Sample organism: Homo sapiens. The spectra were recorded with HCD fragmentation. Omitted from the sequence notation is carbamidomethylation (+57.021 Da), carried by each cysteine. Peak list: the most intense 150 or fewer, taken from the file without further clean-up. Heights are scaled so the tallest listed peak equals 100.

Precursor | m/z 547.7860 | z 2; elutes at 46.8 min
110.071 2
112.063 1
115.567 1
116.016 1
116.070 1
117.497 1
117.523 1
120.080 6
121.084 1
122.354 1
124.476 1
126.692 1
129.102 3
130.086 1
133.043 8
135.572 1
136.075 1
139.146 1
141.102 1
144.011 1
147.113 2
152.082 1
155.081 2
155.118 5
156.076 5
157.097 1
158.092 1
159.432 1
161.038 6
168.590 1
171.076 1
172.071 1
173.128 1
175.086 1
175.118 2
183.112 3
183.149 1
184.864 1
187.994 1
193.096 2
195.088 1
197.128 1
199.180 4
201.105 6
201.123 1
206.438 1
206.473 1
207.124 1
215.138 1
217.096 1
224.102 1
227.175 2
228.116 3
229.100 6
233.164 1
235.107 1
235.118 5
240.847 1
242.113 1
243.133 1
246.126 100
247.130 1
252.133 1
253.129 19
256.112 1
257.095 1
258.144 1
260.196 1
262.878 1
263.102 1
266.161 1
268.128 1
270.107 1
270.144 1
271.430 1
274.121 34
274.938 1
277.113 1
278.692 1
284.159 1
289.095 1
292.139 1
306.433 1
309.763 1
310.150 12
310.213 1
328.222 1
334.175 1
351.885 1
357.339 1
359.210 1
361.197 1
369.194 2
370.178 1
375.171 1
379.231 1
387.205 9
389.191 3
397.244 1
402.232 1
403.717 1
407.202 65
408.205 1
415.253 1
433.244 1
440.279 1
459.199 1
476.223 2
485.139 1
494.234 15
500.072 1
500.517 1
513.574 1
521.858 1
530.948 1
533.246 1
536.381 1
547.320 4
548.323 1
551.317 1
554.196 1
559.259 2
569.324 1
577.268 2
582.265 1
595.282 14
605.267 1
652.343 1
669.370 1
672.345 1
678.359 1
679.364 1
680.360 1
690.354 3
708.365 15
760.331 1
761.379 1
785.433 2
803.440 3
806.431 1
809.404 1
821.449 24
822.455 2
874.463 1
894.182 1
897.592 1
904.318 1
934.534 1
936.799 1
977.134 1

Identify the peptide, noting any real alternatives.
CILLTSPGPH (prob. 0.99)

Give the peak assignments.
- a2, 246.126
- y4, 407.202
- b2, 274.121
- y8, 821.449
- y2, 253.129
- y7, 708.365
- y5, 494.234
- y6, 595.282
- y3, 310.150
- b3, 387.205
- a1, 133.043
- y2-H2O, 235.118
- y1, 156.076
- int(IL-CO), 199.180
- y8-H2O, 803.440
- y7-H2O, 690.354
- y4-H2O, 389.191
- int(IL), 227.175
- y5-H2O, 476.223
- int(PG), 155.081
- y6-H2O, 577.268
- y8 iso1, 822.455
- imm H, 110.071
- b3-H2O, 369.194
- y3-H2O, 292.139
- int(LT), 215.138
- y4 iso1, 408.205
- y9, 934.534
- int(PGP), 252.133
- a3, 359.210
- a2 iso1, 247.130
- int(SPG-H2O), 224.102
- int(LLT-H2O), 310.213
- int(LLT), 328.222
- b2-H2O, 256.112
- int(LLTS), 415.253
- int(LT-H2O), 197.128
- int(SPG), 242.113